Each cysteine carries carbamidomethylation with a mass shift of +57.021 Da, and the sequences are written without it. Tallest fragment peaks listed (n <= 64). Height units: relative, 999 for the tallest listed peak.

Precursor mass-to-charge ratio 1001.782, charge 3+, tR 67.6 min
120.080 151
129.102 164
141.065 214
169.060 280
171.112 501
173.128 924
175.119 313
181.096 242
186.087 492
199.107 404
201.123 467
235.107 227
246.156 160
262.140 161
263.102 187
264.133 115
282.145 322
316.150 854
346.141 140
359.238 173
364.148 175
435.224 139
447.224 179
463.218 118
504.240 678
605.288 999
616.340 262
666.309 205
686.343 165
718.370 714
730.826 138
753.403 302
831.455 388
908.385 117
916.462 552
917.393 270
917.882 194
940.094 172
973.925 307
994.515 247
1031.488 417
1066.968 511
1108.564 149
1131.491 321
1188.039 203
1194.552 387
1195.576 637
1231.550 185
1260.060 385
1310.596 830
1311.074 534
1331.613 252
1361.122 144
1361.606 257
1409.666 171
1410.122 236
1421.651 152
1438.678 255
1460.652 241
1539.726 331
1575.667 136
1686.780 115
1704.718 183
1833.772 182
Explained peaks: 175.12 (y1+ +R), 246.16 (y2+ +A), 359.24 (y3+ +I), 616.34 (y5+ +QE), 753.40 (y6+ +H), 916.46 (y7+ +Y), 1031.49 (y8+ +D), 1194.55 (y9+ +Y), 1331.61 (y10+ +H), 666.31 (y10++), 1460.65 (y11+ +E), 730.83 (y11++), 1575.67 (y12+ +D), 1704.72 (y13+ +E), 1833.77 (y14+ +E), 917.39 (y14++), 973.93 (y15++ +L), 1066.97 (y16++ +W), 1131.49 (y17++ +E), 1188.04 (y18++ +L), 1231.55 (y19++ +S), 1260.06 (y20++ +G), 1310.60 (y21++ +T), 1361.12 (y22++ +T), 940.09 (y23+++ +P), 186.09 (b2+ +AN), 908.39 (y14-H2O++), 169.06 (b2-NH3+)
Sequence: ANPTTGSLEWLEEDEHYDYHQEIAR
Confidence in the match: 0.99
Formula: C131H187N35O47
Backbone bonds with an ion: 22 of 24
Further peaks fit a co-eluting peptide: TVDFTQDSNYLLTGGQDK (2+, m/z 1001.47): 201.12 (b2+), 262.14 (y2+), 316.15 (b3+), 463.22 (b4+), 504.24 (y5+), 605.29 (y6+), 718.37 (y7+), 831.46 (y8+), 994.52 (y9+), 1108.56 (y10+), 1438.68 (y13+), 1539.73 (y14+)

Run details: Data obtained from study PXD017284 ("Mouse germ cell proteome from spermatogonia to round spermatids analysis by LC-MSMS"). In terms of species, the sample is from Mus musculus. Conditions of this sample: material: male germ cells; time: round spermatids; fraction: fraction 1. Digested with trypsin. Spectra from Q Exactive HF, fragmentation method HCD.